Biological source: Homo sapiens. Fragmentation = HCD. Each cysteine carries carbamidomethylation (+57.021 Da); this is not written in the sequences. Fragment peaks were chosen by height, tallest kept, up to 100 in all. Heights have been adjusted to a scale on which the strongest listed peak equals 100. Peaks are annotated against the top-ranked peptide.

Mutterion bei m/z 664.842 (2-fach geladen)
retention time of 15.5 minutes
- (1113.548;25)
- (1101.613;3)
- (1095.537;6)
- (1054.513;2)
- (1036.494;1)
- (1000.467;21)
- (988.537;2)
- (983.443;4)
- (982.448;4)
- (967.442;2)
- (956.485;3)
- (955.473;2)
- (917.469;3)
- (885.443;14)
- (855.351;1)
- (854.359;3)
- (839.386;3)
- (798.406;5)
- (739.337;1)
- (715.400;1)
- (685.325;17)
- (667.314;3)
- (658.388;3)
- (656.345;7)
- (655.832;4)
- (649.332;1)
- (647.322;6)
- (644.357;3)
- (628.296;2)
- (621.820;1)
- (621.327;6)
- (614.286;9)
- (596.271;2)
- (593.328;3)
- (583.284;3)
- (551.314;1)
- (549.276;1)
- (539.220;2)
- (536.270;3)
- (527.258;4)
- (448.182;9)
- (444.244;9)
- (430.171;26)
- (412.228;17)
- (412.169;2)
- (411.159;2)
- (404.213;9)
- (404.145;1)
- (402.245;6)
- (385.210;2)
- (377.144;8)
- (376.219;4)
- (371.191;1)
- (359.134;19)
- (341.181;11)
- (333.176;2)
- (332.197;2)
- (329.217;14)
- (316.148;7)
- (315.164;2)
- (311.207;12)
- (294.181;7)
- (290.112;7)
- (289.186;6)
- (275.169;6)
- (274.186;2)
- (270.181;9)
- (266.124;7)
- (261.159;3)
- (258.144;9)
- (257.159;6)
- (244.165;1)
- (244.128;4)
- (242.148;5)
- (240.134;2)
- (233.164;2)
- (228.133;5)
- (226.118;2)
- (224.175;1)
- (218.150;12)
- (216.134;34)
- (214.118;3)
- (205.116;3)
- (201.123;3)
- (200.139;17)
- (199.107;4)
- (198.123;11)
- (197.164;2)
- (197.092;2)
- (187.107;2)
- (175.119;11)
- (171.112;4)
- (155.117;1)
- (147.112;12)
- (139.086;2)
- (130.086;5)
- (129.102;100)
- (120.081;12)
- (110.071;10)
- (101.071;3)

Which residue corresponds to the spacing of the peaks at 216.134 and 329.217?
The gap is 113.083, which matches leucine or isoleucine (L/I), residue mass 113.084.

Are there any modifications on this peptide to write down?
Modifications to report: none.

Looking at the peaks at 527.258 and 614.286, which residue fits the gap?
Measured gap 87.028 versus residue mass 87.032: a match to serine (S).

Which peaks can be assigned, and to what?
147.11 (y1); 275.17 (y2); 412.23 (y3); 527.26 (y4); 614.29 (y5); 685.33 (y6); 798.41 (y7); 885.44 (y8); 1000.47 (y9); 1113.55 (y10); 621.33 (y11^2+); 216.13 (b2); 329.22 (b3); 444.24 (b4); 644.36 (b6); 715.40 (b7); 1054.51 (b10); 129.10 (y1-H2O); 130.09 (y1-NH3); 257.16 (y2-H2O); 258.14 (y2-NH3); 596.27 (y5-H2O); 667.31 (y6-H2O); 982.45 (y9-H2O); 983.44 (y9-NH3); 1095.54 (y10-H2O); 198.12 (b2-H2O); 199.11 (b2-NH3); 311.21 (b3-H2O); 1036.49 (b10-H2O); 583.28 (b11-NH3^2+); 655.83 (precursor-H2O^2+); 201.12 (internal SL); 266.12 (internal HQ); 316.15 (internal LDS); 411.16 (internal ASDH); 101.07 (imm(Q)); 110.07 (imm(H))

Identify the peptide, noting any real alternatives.
SKLDSLASDHQK
Certainty: 99%

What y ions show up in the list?
y1, y2, y3, y4, y5, y6, y7, y8, y9, y10 and y11.

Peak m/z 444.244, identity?
m/z 444.244 represents b4, namely the first 4 residues (SKLD), charge 1+.